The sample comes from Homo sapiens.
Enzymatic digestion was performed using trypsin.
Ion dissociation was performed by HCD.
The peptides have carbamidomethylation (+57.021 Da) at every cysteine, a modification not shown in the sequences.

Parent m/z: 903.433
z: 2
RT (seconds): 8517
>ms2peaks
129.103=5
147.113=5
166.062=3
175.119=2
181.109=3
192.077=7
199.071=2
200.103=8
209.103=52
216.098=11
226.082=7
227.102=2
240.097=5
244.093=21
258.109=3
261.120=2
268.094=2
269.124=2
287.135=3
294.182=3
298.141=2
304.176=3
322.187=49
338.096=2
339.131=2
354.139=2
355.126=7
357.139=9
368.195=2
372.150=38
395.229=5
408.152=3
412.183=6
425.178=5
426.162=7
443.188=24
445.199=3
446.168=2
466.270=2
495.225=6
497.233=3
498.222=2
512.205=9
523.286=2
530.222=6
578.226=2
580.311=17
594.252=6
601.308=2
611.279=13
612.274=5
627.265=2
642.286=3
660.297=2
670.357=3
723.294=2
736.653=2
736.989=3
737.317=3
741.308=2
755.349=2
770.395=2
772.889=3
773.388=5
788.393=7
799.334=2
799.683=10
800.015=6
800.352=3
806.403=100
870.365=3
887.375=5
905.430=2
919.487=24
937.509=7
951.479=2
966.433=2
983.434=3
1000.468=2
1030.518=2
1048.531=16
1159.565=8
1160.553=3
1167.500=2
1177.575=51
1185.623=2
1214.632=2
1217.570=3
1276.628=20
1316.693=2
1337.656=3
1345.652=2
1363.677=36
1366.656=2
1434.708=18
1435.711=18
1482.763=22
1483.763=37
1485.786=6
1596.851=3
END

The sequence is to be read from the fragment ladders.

The neutral mass of the precursor (m/z 903.433, 2+) is 1804.851 Da.

Reading the y ions from the C-terminus, with water plus a proton (19.018) as the start:
y1 147.113: +128.095 = K
y2 294.182: +147.069 = F
y3 395.229: +101.047 = T
y4 466.270: +71.041 = A
y5 523.286: +57.016 = G
y6 580.311: +57.025 = G
y8 806.403: +226.092 = a gap that could be E + P
y9 919.487: +113.084 = L/I
y10 1048.531: +129.044 = E
y11 1177.575: +129.044 = E
y12 1276.628: +99.053 = V
y13 1363.677: +87.049 = S
y14 1434.708: +71.031 = A
What is left from the last y ion to MH+: 371.15 = an unread stretch

b series, read from the N-terminus, starting from a proton (1.007):
b2 244.093: +243.086 = a gap that could be D + Q, or E + N, or G + W
b3 372.150: +128.057 = Q
b4 443.188: +71.038 = A
b5 530.222: +87.034 = S
b 887.375: +357.153 = an unread stretch
b 1000.468: +113.093 = L/I

These steps get as far as [243.086 Da]QASVEEL[226.092 Da]GGATFK, leaving the gaps open. Mass does not tell L from I, so L stands for either.

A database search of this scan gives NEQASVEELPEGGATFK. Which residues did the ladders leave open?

- NE: calculated 243.086, observed 243.086
- PE: calculated 226.095, observed 226.092
Total: 1804.848 Da calculated, 1804.851 Da from the precursor.

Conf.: 99%
Ions assigned: 129.10 y1-H2O, 147.11 y1, 200.10 internal-QA, 216.10 a2, 226.08 b2-H2O, 227.10 internal-PE, 240.10 internal-EQ-H2O, 244.09 b2, 258.11 internal-EQ, 269.12 internal-QAS-H2O, 287.14 internal-QAS, 294.18 y2, 354.14 b3-H2O, 355.13 b3-NH3, 372.15 b3, 395.23 y3, 412.18 internal-PEGGA, 425.18 b4-H2O, 426.16 b4-NH3, 443.19 b4, 466.27 y4, 512.21 b5-H2O, 523.29 y5, 530.22 b5, 580.31 y6, 611.28 b6-H2O, 741.31 b7-NH3, 772.89 y15-H2O(2+), 773.39 y15-H2O(2+) 13C, 788.39 y8-H2O, 806.40 y8, 887.38 b8, 919.49 y9, 983.43 b9-NH3, 1000.47 b9, 1030.52 y10-H2O, 1048.53 y10, 1159.57 y11-H2O, 1160.55 y11-NH3, 1177.58 y11, 1276.63 y12, 1345.65 y13-H2O, 1363.68 y13, 1434.71 y14, 1435.71 y14 13C
Likely co-fragmented peptide: AHLPAEFTPAVHASLDK/2 at m/z 902.48, with 209.10 b2, 322.19 b3, 670.36 y6, 937.51 y9, 1185.62 y11, 1482.76 y14